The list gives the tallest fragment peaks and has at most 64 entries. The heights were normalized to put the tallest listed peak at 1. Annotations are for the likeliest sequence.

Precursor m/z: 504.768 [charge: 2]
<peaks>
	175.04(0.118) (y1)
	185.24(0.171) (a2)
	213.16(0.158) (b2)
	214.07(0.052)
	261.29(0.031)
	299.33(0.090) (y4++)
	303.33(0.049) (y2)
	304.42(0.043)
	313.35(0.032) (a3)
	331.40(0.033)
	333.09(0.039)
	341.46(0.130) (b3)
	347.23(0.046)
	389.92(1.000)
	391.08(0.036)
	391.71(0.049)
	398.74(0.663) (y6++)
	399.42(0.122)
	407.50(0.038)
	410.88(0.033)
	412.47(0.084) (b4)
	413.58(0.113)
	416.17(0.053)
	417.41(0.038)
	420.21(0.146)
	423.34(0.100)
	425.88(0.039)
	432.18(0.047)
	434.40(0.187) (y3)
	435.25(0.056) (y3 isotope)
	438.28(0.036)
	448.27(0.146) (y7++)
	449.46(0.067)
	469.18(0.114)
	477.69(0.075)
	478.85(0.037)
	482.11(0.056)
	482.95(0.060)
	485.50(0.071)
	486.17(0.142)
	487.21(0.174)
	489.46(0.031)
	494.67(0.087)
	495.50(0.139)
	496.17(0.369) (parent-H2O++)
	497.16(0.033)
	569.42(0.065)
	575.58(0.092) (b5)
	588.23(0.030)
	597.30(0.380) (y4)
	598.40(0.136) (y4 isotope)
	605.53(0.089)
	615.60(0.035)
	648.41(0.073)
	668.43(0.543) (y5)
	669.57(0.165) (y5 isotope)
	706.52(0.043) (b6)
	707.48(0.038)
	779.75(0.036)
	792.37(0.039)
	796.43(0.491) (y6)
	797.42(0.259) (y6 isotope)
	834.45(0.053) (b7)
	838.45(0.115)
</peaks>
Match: LVQAYMQR
Est. probability: 99%
Chemical formula: C44H73N13O12S
Calculated mass: 1007.5222 Da
Matched intensity: 54%
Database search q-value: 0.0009
Source protein: Vitellogenin-1 (Yp1, P02843)
Organism: Drosophila melanogaster
Precursor neutral mass: 1007.521 Da
Residues whose order the peaks leave open: none

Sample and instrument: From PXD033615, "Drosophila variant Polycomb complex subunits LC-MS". The analysed material came from Drosophila melanogaster. Experimental condition: material: embryo nuclear extract; time: 12 to 24 h embryos; treatment: bait Ez and jing (split-tag); genotype: split-tag transgenic line; method: split-tag affinity purification. For digestion, trypsin was used. Fragmentation mode: CID. Fragment masses are of low resolution, good to about 0.5 m/z.